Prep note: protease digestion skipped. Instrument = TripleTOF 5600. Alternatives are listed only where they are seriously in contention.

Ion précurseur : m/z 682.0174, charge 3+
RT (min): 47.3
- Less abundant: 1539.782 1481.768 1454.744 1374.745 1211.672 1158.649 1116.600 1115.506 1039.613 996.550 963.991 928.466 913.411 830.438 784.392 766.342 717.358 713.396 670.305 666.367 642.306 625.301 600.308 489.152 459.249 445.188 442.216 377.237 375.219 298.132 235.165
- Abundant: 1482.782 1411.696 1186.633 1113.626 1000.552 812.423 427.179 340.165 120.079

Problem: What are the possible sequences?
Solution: EDVTPQNFLAVLRGDAEAV, secure, 99%

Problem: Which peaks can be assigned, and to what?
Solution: 717.358 y7 | 830.438 y8 | 1000.552 y10 | 1113.626 y11 | 1374.745 y13 | 445.188 b4 | 670.305 b6 | 928.466 b17 2+ | 963.991 b18 2+ | 812.423 y8-H2O | 427.179 b4-H2O | 766.342 b7-H2O | 913.411 b8-H2O | 642.306 a6 | 340.165 PQN internal | 600.308 PQNFL internal | 120.079 imm F